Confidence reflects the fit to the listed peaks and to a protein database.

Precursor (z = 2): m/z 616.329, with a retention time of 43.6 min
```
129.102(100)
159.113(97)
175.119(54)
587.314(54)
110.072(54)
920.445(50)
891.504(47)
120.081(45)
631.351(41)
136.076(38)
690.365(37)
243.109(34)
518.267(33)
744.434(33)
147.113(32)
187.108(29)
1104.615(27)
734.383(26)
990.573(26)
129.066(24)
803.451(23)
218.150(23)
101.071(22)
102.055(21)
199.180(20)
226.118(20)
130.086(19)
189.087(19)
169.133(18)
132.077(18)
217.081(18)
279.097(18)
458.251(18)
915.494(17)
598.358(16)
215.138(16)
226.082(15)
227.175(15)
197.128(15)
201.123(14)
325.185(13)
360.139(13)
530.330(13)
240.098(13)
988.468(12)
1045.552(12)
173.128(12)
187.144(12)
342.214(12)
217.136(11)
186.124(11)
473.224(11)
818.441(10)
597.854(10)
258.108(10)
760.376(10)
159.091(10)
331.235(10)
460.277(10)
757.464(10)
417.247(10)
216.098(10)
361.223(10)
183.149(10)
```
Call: SVNQITEEIAK
Confidence in the match: 0.99
Alternatives: n/a
Molecular formula: C52H90N14O20
Explained intensity: 31%
Backbone bonds with an ion: 7 of 10
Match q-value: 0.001
Source protein: Daedalus, isoform A (daed, Q95TS8)
Position in protein: 201-211
Annotated peaks: Q immonium (101.07), E immonium (102.06), y1-H2O (129.10), y1-NH3 (130.09), y1 (147.11), a2 (159.11), b2 (187.11), y2-NH3 (201.12), y2 (218.15), y3 (331.24), int(TEE) (360.14), y4 (460.28), int(ITEE) (473.22), y6 (690.37), y7 (803.45), y9 (1045.55)

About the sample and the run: The sample material stems from Drosophila melanogaster. Proteolysis: trypsin. The fragmentation method was HCD, and the measurements were made on Q Exactive.